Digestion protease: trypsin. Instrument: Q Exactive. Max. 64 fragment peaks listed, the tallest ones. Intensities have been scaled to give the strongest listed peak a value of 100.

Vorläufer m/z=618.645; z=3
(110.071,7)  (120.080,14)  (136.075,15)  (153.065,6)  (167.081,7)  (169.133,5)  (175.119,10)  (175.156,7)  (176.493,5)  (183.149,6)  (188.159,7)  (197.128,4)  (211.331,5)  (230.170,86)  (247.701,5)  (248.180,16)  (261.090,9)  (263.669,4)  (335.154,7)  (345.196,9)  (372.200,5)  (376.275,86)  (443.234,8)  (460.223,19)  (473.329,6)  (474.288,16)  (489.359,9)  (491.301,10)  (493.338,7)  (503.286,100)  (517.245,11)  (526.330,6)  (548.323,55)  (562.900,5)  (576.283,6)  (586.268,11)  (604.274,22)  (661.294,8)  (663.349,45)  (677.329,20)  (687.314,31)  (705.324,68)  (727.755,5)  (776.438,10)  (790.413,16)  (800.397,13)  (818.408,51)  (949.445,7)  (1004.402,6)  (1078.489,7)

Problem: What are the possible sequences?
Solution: (tmt)-DDGSTLMEIDGDK(tmt)
Conf.: very strong, 99%
Not ruled out: none in contention

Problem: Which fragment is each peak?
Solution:
230.170,whole tag
261.090,int(ME)
345.196,b(1)+
376.275,y(1)+
460.223,b(2)+
491.301,y(2)+
517.245,b(3)+
548.323,y(3)+
576.283,a(4)+
586.268,b(4)-H2O+
604.274,b(4)+
663.349,y(4)+
677.329,a(5)+
687.314,b(5)-H2O+
705.324,b(5)+
776.438,y(5)+
790.413,a(6)+
800.397,b(6)-H2O+
818.408,b(6)+
949.445,b(7)+
1078.489,b(8)+

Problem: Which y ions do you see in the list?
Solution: y1, y2, y3, y4 and y5.

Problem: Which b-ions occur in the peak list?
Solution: b1, b2, b3, b4, b5, b6, b7 and b8.

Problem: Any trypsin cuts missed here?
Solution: Zero.

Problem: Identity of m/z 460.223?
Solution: m/z 460.223 is assigned as b(2)+, that is, the first 2 residues (DD), charge 1+.